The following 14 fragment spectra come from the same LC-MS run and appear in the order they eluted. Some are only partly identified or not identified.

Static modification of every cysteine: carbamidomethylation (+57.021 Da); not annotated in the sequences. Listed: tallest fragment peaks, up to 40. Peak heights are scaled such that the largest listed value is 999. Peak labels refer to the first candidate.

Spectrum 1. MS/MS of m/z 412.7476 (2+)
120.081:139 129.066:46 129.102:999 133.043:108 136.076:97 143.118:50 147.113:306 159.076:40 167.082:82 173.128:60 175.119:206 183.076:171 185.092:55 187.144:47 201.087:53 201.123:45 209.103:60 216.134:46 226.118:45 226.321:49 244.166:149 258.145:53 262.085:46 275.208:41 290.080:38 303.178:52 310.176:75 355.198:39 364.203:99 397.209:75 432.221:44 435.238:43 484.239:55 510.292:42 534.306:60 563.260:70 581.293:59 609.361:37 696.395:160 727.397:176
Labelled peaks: [(147.113, "y1"), (310.176, "y2"), (510.292, "y4"), (696.395, "y6"), (129.102, "y1-H2O"), (136.076, "imm(Y)")]
Shortlist: {"KVSSIYK": "95%"}
PTMs: none; Chemical formula: C38H65N9O11; Calculated monoisotopic mass: 823.4804 Da; Bonds covered: 4 of 6; Organism: Rattus norvegicus

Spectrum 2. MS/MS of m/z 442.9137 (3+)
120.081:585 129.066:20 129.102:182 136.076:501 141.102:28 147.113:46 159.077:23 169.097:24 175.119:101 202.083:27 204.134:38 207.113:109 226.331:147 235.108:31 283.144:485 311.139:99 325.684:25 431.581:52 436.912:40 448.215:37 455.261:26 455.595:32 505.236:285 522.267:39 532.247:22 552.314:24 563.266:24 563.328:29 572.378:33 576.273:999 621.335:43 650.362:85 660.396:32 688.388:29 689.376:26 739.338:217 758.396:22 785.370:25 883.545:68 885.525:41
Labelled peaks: [(147.113, "y1"), (204.134, "y2"), (522.267, "y5"), (621.335, "y6"), (758.396, "y7"), (129.102, "y1-H2O"), (505.236, "y5-NH3"), (552.314, "b5-NH3"), (688.388, "b6-H2O"), (689.376, "b6-NH3"), (436.912, "precursor-H2O³⁺"), (120.081, "imm(F)")]
Shortlist: {"QNKVVHVNGFGK": "90%"}
PTMs: none; Chemical formula: C59H95N19O16; Calculated monoisotopic mass: 1325.7204 Da; Bonds covered: 5 of 11; Organism: Rattus norvegicus

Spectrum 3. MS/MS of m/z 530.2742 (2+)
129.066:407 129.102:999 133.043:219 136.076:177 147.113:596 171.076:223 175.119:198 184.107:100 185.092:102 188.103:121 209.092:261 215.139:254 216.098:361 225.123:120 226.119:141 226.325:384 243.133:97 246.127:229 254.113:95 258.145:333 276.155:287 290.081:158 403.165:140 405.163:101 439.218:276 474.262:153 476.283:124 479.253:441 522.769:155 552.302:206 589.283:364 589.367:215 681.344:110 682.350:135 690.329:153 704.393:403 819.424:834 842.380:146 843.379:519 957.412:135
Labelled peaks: [(175.119, "y1")]
Shortlist: {"VSQSGLSPER": "60%", "YSKEYIEK": "20%"}

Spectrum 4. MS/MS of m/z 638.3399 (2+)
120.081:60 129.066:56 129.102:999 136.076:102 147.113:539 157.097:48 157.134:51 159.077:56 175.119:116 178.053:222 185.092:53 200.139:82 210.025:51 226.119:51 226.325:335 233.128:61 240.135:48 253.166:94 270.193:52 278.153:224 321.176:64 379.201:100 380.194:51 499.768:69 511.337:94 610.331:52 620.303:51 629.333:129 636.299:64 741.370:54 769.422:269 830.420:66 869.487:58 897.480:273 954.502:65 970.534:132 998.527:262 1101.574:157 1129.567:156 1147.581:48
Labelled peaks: [(147.113, "y1"), (278.153, "y2"), (379.201, "y3"), (636.299, "y5"), (270.193, "b2"), (511.337, "b4"), (769.422, "b6"), (897.480, "b7"), (998.527, "b8"), (499.768, "b8²⁺"), (1129.567, "b9"), (129.102, "y1-H2O"), (253.166, "b2-NH3"), (869.487, "a7"), (970.534, "a8"), (1101.574, "a9"), (629.333, "precursor-H2O²⁺")]
Shortlist: {"LRQIEEQTMK": "99%"}
PTMs: none; Chemical formula: C53H94N16O18S; Calculated monoisotopic mass: 1274.6653 Da; Bonds covered: 7 of 9; Organism: Rattus norvegicus

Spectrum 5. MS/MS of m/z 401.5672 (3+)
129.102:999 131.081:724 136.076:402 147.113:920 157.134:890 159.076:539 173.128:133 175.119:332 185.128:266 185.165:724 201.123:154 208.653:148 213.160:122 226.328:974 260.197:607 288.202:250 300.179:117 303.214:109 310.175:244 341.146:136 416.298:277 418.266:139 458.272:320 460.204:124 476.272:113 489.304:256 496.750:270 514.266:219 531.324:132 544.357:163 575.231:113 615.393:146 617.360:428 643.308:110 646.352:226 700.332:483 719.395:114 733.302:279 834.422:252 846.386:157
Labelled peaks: [(147.113, "y1"), (303.214, "y2"), (416.298, "y3"), (208.653, "y3²⁺"), (531.324, "y4"), (646.352, "y5"), (458.272, "b4"), (129.102, "y1-H2O")]
Shortlist: {"SRLTVDDIRK": "99%"}
PTMs: none; Chemical formula: C50H91N17O17; Calculated monoisotopic mass: 1201.6779 Da; Bonds covered: 6 of 9; Organism: Rattus norvegicus

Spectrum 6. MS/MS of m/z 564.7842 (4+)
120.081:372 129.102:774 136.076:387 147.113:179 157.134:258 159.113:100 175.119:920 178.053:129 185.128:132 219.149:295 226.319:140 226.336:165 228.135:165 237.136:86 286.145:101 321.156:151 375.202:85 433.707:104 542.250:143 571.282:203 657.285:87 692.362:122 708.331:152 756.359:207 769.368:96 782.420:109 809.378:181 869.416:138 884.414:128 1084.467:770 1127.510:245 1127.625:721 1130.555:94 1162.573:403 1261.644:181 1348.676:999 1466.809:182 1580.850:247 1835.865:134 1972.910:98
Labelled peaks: [(175.119, "y1"), (375.202, "y3"), (869.416, "y7"), (1162.573, "y9"), (1261.644, "y10"), (1348.676, "y11"), (1835.865, "y16"), (1972.910, "y17"), (185.128, "b2"), (708.331, "b7"), (809.378, "b8"), (157.134, "a2"), (237.136, "int VH"), (120.081, "imm(F)"), (136.076, "imm(Y)")]
Shortlist: {"ALVHDGDTVSVHRPSFYAER": "99%"}
PTMs: none; Chemical formula: C99H150N30O31; Calculated monoisotopic mass: 2255.1083 Da; Bonds covered: 11 of 19; Organism: Rattus norvegicus

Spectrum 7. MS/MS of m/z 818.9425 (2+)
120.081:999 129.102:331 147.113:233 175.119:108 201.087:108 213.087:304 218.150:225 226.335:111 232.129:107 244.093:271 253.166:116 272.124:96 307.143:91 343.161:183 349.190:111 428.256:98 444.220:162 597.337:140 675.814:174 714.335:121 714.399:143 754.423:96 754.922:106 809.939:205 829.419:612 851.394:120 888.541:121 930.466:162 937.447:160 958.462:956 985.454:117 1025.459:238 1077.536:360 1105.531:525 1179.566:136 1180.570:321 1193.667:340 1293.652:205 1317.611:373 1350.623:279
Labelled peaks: [(175.119, "y1"), (1193.667, "y10"), (597.337, "y10²⁺"), (754.423, "y13²⁺"), (444.220, "b4"), (809.939, "precursor-H2O²⁺"), (120.081, "imm(F)"), (754.922, "y13²⁺+i")]
Shortlist: {"ESARPPQPEFLLPR": "60%"}
Likely also present: LRFPAEDEFPDLSSHNNHMAK/3 at m/z 819.05, with y1 147.113, y2 218.150, y3 349.190, y6 714.335, b7 829.419, y7 851.394, b8 958.462, y9 1025.459, b9 1105.531, b11 1317.611, y12 1350.623

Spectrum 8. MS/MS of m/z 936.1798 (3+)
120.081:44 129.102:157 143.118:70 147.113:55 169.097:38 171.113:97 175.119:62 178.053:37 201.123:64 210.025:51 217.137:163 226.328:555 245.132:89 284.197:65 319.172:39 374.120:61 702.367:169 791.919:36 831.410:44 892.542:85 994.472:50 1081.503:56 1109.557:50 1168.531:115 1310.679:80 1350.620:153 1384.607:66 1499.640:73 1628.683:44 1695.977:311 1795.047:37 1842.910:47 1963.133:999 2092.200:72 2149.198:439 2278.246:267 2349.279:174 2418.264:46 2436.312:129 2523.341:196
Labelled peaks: [(175.119, "y1"), (892.542, "y8"), (1695.977, "y15"), (1795.047, "y16"), (1963.133, "y18"), (2149.198, "y20"), (2278.246, "y21"), (2349.279, "y22"), (2436.312, "y23"), (2523.341, "y24"), (171.113, "b2"), (284.197, "b3"), (143.118, "a2"), (169.097, "int PA"), (201.123, "int LS")]
Shortlist: {"GLLSSAEGEPAVPVLSNHRPPQPLKGR": "90%"}
PTMs: none; Chemical formula: C123H204N38O37; Calculated monoisotopic mass: 2805.5250 Da; Bonds covered: 11 of 26; Organism: Rattus norvegicus

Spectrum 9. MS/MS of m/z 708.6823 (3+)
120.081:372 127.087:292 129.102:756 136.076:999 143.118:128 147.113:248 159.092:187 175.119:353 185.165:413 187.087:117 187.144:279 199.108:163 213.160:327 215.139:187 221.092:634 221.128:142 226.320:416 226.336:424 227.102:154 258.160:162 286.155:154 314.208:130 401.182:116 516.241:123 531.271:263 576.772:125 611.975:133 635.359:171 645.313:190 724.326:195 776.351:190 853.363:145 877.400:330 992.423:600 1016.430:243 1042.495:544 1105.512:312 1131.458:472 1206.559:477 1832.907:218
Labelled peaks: [(147.113, "y1"), (635.359, "y5"), (1832.907, "y15"), (221.092, "b2"), (129.102, "y1-H2O"), (120.081, "imm(F)"), (136.076, "imm(Y)")]
Shortlist: {"YGAPEDEELKTQQPFMLK": "60%"}
Likely also present: VWDYETGDFER/2 at m/z 708.81, with y1 175.119, b2 286.155, b3 401.182, y6 724.326, y7 853.363, y8 1016.430, y9 1131.458

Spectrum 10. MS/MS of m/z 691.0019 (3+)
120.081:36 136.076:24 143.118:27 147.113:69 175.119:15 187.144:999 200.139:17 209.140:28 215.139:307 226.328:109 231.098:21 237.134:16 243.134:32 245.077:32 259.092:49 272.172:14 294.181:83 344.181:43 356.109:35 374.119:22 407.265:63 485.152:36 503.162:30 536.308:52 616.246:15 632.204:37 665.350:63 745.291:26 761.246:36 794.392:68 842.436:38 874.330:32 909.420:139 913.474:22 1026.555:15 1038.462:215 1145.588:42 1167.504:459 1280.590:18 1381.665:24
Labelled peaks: [(175.119, "y1"), (272.172, "y2"), (842.436, "y8"), (913.474, "y9"), (1026.555, "y10")]
Shortlist: {"NETDESQIQLAGGDVELPR": "90%"}
PTMs: none; Chemical formula: C85H139N25O35; Calculated monoisotopic mass: 2069.9865 Da; Bonds covered: 5 of 18; Organism: Rattus norvegicus
Likely also present: TLEEDEEELFK/2 at m/z 691.32, with y1 147.113, b2 215.139, y2 294.181, b3 344.181, y3 407.265, y4 536.308, y5 665.350, y6 794.392, y7 909.420, y8 1038.462, y9 1167.504, y10 1280.590

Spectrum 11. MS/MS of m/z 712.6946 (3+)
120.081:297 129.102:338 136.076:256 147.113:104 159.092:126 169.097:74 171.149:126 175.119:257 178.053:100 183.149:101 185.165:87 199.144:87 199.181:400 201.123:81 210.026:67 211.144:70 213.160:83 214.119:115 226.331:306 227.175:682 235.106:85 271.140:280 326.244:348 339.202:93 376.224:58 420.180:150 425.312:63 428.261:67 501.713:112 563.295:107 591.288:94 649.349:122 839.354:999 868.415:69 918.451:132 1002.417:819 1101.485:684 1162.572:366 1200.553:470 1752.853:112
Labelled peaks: [(175.119, "y1"), (649.349, "y5"), (918.451, "y8"), (1162.572, "y10"), (1752.853, "y15"), (214.119, "b2"), (271.140, "b3"), (868.415, "y15-NH3²⁺"), (120.081, "imm(F)")]
Shortlist: {"VNGLPIENHPFPGDVMFPR": "90%"}
PTMs: none; Chemical formula: C98H146N26O26S; Calculated monoisotopic mass: 2135.0622 Da; Bonds covered: 7 of 18

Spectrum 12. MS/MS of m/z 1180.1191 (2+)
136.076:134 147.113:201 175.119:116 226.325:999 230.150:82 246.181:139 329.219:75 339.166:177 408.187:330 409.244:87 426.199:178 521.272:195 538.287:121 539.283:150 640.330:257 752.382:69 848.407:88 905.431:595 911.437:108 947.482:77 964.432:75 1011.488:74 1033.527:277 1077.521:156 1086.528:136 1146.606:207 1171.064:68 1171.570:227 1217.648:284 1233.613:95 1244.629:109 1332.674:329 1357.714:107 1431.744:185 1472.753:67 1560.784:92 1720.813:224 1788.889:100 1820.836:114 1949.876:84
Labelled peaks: [(175.119, "y1"), (1357.714, "y13"), (1472.753, "y14"), (1788.889, "y17"), (230.150, "b2"), (329.219, "b3")]
Shortlist: {"TKVIESTQDLGNDLAGVMALQR": "90%"}
PTMs: none; Chemical formula: C99H171N29O35S; Calculated monoisotopic mass: 2358.2213 Da; Bonds covered: 6 of 21; Organism: Rattus norvegicus
Likely also present: ADYDRETLLGVQEDVDEYVK/2 at m/z 1179.06, with y1 147.113, y2 246.181, y3 409.244, y4 538.287, y6 752.382, b8 964.432, b9 1077.521, b11 1233.613

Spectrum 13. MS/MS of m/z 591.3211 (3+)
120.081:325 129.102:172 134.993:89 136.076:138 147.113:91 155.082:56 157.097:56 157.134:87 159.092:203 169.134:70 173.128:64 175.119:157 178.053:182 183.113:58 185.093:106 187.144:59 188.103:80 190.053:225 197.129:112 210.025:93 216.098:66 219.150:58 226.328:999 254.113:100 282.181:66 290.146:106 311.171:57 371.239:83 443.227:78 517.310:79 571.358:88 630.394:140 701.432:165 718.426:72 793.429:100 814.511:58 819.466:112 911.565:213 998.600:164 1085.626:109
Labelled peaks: [(175.119, "y1"), (371.239, "y3"), (571.358, "y5"), (718.426, "y6"), (819.466, "y7"), (216.098, "b2"), (443.227, "b4"), (311.171, "b3-H2O"), (188.103, "a2"), (120.081, "imm(F)"), (159.092, "imm(W)")]
Shortlist: {"NTLNPVWQTFSIPVR": "99%"}
PTMs: none; Chemical formula: C82H126N22O22; Calculated monoisotopic mass: 1770.9417 Da; Bonds covered: 7 of 14; Organism: Rattus norvegicus

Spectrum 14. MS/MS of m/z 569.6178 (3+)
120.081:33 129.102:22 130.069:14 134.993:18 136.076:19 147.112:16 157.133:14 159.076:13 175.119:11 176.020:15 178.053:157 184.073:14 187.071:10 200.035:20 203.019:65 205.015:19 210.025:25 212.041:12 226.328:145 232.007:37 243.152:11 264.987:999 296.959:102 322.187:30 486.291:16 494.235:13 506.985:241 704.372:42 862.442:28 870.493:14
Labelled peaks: [(175.119, "y1"), (322.187, "y2"), (494.235, "y4"), (704.372, "y6"), (862.442, "y8"), (187.071, "b2"), (159.076, "a2"), (120.081, "imm(F)")]
Shortlist: {"ADLTAEMISAPLGDFR": "90%"}
PTMs: none; Chemical formula: C74H119N19O25S; Calculated monoisotopic mass: 1705.8345 Da; Bonds covered: 6 of 15; Organism: Rattus norvegicus

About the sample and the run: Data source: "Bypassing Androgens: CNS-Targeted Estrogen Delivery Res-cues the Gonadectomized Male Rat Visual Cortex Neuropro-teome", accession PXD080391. Sample from Rattus norvegicus. The study asks how androgen deprivation by orchiectomy changes the visual cortex proteome of male Brown Norway rats. It also tests whether brain-targeted estradiol delivery from DHED prodrug eye drops reverses these changes. The discovery comparison is intact (naive) versus orchiectomized rats, n=5 each; a second set compares orchiectomized rats given DHED or vehicle eye drops for 21 days. Conditions of this sample: strain: Brown Norway; material: visual cortex. Digestion: trypsin. Which instrument? Orbitrap Exploris 480.